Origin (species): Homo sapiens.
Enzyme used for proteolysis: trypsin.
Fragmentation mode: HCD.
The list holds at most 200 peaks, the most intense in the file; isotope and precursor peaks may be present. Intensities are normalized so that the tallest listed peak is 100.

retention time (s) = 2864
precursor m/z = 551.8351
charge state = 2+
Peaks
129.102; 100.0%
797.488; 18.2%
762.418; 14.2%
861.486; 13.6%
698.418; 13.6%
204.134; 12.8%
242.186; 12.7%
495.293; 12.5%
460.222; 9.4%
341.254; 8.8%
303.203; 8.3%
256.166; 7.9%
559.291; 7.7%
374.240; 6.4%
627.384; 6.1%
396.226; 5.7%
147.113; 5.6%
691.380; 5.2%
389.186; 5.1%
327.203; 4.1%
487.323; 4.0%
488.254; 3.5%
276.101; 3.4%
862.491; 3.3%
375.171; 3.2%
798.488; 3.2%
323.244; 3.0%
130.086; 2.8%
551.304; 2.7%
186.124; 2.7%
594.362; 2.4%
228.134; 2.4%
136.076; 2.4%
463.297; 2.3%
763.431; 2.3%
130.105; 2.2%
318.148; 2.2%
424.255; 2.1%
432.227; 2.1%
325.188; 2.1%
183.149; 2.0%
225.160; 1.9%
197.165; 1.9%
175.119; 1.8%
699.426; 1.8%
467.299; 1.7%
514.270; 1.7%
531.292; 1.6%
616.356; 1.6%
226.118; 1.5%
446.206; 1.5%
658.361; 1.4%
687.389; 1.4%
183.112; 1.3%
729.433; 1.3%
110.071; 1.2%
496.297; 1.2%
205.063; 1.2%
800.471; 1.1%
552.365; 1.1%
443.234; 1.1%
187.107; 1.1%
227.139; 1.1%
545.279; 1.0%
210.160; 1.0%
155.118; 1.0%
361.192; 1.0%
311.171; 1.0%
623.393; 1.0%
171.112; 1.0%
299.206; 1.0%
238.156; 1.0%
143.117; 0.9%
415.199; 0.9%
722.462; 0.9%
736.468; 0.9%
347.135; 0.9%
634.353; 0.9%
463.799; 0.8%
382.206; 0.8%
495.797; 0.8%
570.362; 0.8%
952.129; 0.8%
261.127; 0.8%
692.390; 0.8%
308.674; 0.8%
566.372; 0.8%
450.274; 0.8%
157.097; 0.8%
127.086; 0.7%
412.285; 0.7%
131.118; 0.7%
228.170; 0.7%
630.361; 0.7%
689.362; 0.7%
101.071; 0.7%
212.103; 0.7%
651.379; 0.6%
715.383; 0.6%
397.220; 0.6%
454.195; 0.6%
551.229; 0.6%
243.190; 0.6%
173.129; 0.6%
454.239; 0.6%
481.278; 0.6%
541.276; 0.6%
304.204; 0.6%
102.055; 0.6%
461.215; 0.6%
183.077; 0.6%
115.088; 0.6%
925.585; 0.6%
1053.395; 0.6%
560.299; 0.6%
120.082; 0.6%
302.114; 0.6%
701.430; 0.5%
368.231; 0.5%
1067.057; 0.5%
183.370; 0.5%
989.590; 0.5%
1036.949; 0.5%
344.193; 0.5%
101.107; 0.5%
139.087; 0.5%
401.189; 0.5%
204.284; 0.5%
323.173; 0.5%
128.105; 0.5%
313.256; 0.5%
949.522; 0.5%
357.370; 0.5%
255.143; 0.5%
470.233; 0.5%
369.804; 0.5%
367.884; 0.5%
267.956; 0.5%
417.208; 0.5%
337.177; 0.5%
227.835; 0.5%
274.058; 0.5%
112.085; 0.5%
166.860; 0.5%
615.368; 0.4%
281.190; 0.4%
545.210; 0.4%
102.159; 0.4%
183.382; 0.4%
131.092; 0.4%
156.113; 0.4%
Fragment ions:
101.11,imm(K)
129.10,y1-H2O
130.09,y1-NH3
130.11,y1-H2O isotope
147.11,y1
186.12,y2-H2O
187.11,y2-NH3
204.13,y2
225.16,b2-NH3
228.13,internal VAG
242.19,b2
243.19,b2 isotope
276.10,internal AGM[+15.9949]
299.21,internal KVA
303.20,y3
304.20,y3 isotope
308.67,b6 2+
313.26,a3
318.15,internal GM[+15.9949]L
323.24,b3-H2O
341.25,b3
374.24,y4
375.17,internal VAGM[+15.9949]
389.19,internal AGM[+15.9949]L
450.27,b9 2+
463.30,y10-CH4SO 2+
463.80,y10-CH4SO 2+ isotope
487.32,y5
495.29,y10 2+
495.80,y10 2+ isotope
570.36,y6-CH4SO
627.38,y7-CH4SO
634.35,y6
691.38,y7
698.42,y8-CH4SO
699.43,y8-CH4SO isotope
729.43,b7
736.47,b8-CH4SO
762.42,y8
797.49,y9-CH4SO
798.49,y9-CH4SO isotope
800.47,b8
861.49,y9
862.49,y9 isotope
925.59,y10-CH4SO
989.59,y10
Leading candidate: LKVAGM[+15.9949]LAVGK
Chance of being right: 99%
Modifications: oxidation on M6
Chemical formula: C49H91N13O13S
Calculated monoisotopic mass: 1101.6580 Da
Backbone bonds with an ion: 10 of 10
Source protein: Protein-glutamine gamma-glutamyltransferase E (TGM3, Q08188)
Position in protein: 487-497
Species: Homo sapiens
Order not shown by the fragments: none